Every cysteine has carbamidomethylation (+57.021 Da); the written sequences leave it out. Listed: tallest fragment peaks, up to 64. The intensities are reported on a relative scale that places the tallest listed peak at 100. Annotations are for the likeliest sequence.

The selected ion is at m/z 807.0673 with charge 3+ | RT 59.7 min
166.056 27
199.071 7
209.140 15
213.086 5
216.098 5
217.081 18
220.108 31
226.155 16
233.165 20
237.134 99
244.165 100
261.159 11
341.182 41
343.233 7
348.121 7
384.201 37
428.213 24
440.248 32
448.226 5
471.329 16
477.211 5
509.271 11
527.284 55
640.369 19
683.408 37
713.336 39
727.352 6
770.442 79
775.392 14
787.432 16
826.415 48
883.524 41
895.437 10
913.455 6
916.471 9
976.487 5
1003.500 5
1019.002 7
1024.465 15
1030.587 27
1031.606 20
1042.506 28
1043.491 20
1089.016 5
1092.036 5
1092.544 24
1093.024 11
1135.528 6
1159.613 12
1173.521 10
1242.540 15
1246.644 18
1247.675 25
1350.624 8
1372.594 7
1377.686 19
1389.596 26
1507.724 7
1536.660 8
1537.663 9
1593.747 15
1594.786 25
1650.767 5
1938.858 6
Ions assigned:
* 244.165 = y_2+
* 237.134 = b_2+
* 770.442 = y_7+
* 826.415 = b_7+
* 341.182 = int PDK
* 883.524 = y_8+
* 713.336 = b_6+
* 384.201 = b_3+
* 683.408 = y_6+
* 440.248 = int PDKV
* 1042.506 = b_9+
* 1030.587 = y_9+
* 1389.596 = b_12+
* 428.213 = int SPDK
* 233.165 = int FI-CO
* 1377.686 = y_12+
* 1246.644 = y_11+
* 217.081 = int SE
* 226.155 = y_2-H2O+
* 471.329 = y_4+
* 1024.465 = b_9-H2O+
* 1242.540 = b_11-H2O+
* 209.140 = a_2+
* 1159.613 = y_10+
* 261.159 = int FI
* 1173.521 = b_10+
* 895.437 = b_8-H2O+
* 1537.663 = b_13+ 13C
* 1536.660 = b_13+
* 199.071 = int SE-H2O
* 348.121 = int SEM
* 343.233 = y_3+
* 1372.594 = b_12-NH3+
* 913.455 = b_8+
* 213.086 = int PD
* 477.211 = int FTNN
* 448.226 = b_8-H2O++
* 1092.036 = y_19++
* 216.098 = int TN
What it could be:
  VHFTNNISEMSEFISPDKVPK, 0.99
Mods: none | Monoisotopic mass: 2418.1889 Da | Precursor mass error: -3.7 ppm | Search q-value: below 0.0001 | Protein match: CRAL-TRIO domain-containing protein (SMACR_05913, A0A8S8ZZF9) | Location: 498-518 | Precursor neutral mass: 2418.180 Da

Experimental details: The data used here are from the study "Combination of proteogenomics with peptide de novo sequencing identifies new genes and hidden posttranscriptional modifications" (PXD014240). The biological source of the sample is Sordaria macrospora. Enzyme: trypsin.